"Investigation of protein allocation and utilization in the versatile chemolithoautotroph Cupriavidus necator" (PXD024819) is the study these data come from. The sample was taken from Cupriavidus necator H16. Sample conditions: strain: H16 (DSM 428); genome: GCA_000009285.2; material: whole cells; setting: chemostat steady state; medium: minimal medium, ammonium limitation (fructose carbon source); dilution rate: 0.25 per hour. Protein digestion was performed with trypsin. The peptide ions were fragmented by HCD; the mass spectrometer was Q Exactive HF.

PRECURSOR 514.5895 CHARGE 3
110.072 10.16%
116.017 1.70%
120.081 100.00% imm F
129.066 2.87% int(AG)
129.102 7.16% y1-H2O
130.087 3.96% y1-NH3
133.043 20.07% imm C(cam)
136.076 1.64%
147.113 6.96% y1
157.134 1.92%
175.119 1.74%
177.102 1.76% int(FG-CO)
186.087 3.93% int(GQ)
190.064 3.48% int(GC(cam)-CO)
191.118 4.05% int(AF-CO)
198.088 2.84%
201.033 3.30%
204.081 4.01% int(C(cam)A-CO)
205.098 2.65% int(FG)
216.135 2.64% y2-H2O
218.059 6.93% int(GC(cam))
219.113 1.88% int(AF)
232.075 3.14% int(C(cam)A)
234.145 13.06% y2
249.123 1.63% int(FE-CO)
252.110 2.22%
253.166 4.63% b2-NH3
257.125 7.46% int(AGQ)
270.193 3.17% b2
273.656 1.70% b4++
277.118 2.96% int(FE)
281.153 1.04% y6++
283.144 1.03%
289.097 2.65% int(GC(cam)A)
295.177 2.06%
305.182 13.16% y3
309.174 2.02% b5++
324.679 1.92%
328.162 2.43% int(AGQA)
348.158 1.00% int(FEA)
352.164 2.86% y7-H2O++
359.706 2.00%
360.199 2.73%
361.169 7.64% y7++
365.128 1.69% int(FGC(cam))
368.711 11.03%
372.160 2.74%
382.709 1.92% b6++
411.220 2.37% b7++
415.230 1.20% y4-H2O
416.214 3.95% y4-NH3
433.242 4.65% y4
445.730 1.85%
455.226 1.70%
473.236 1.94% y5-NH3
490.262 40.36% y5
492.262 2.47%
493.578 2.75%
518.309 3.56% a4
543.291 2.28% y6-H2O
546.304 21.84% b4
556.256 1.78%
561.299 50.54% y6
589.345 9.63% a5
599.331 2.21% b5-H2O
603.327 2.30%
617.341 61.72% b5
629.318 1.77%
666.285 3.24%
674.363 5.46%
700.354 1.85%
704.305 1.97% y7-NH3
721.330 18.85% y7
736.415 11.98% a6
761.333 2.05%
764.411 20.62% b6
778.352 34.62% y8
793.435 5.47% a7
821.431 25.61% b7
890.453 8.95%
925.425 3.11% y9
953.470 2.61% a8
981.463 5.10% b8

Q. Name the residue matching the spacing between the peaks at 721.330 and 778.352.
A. Between the peaks lies a gap of 57.022, matching glycine (G), for which the residue mass is 57.021.

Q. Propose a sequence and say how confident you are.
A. LRFEAFGC(cam)AGQASK (prob. 0.99)